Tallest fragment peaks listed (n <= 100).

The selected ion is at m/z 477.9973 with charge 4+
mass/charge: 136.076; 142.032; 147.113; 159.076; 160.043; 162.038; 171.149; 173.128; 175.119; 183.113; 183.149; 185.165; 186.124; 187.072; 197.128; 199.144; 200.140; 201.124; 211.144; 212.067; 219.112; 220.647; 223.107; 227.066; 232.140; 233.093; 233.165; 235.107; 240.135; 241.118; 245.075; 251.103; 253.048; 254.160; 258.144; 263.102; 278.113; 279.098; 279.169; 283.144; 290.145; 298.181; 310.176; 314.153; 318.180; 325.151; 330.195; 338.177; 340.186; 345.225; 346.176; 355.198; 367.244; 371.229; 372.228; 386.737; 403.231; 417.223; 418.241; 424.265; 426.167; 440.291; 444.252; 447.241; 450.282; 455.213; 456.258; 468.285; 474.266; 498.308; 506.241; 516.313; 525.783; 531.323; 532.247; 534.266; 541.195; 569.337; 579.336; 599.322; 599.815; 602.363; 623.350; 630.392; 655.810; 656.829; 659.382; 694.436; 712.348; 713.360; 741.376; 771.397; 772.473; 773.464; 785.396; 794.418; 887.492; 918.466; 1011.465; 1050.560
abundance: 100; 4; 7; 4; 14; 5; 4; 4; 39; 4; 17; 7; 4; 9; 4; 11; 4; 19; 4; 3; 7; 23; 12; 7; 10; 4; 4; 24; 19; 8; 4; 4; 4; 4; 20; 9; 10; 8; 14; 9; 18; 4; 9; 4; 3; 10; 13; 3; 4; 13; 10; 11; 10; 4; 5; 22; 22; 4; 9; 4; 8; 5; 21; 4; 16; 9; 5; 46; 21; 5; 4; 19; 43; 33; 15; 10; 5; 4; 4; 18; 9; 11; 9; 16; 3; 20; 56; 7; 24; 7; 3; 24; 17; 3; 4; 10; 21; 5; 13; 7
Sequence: KEPIEDFYDIGKELGR
Estimated confidence: very strong, 99%
Modifications: none; Precursor mass error: -1.5 ppm; Bonds covered: 14 of 15; Order not fixed by the main ion series: K1-E2
Labelled peaks:
136.076 → Y immonium
175.119 → y1
183.149 → int(PI-CO)
186.124 → int(GK)
211.144 → int(PI)
227.066 → int(ED-H2O)
232.140 → y2
235.107 → int(DF-CO)
240.135 → b2-H2O
241.118 → b2-NH3
245.075 → int(ED)
251.103 → int(YD-CO)
258.144 → b2
263.102 → int(DF)
279.098 → int(YD)
330.195 → y6^2+
340.186 → int(EPI)
345.225 → y3
355.198 → b3
371.229 → int(KEL)
386.737 → y7^2+
426.167 → int(DFY)
444.252 → y8^2+
455.213 → int(PIED)
456.258 → y4-H2O
468.285 → b4
474.266 → y4
525.783 → y9^2+
541.195 → int(DFYD)
599.322 → y10^2+
602.363 → y5
656.829 → y11^2+
659.382 → y6
712.348 → b6
772.473 → y7
887.492 → y8
1050.560 → y9

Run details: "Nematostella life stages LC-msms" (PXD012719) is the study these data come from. The sample comes from Nematostella vectensis. Protease for the digest: trypsin. The instrument in this experiment was Q Exactive; ions were fragmented by HCD.